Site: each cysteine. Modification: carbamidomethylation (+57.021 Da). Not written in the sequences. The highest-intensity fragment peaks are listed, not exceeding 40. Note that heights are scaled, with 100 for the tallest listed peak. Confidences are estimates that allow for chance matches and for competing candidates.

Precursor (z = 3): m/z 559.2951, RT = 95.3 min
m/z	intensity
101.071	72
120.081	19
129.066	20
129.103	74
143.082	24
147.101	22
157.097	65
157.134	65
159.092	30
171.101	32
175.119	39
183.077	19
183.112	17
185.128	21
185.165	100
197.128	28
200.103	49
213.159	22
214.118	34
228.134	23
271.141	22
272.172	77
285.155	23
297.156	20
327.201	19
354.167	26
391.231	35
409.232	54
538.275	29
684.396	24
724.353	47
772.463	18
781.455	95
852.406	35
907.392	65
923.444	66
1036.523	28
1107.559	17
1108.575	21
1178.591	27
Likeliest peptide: VGAQAAAALAQWEHPR
P(correct): 99%
Elemental formula: C74H114N24O21
Calculated monoisotopic mass: 1674.8590 Da
Precursor mass error: +2.6 ppm
Cleavages seen: 12 of 15
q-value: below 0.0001
Stretches of unproven order: V1-G2, Q4-A6
Annotation: y2 (272.172) | a2 (129.103) | Imm-Q (101.071) | y7 (923.444) | b2 (157.097) | internal AL-CO (157.134) | y3 (409.232) | internal AQ (200.103) | y5 (724.353) | y1 (175.119) | y6 (852.406) | internal AAA (214.118) | Imm-W (159.092) | y4 (538.275) | y8 (1036.523) | y10 (1178.591) | y5-NH3²⁺ (354.167) | internal AA (143.082) | internal AAAA (285.155) | b3 (228.134) | internal AQA (271.141) | internal AL (185.128) | internal GA (129.066) | internal AAAL (327.201) | y9 (1107.559)

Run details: Sample: Chlamydomonas reinhardtii. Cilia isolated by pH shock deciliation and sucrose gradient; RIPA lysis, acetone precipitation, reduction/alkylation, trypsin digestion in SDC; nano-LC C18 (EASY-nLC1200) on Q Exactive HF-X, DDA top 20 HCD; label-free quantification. Sample conditions: strain: 21gr (CC-1690, mt+); genotype: wild type; material: cilia. Protease used: trypsin. Fragmentation type: HCD.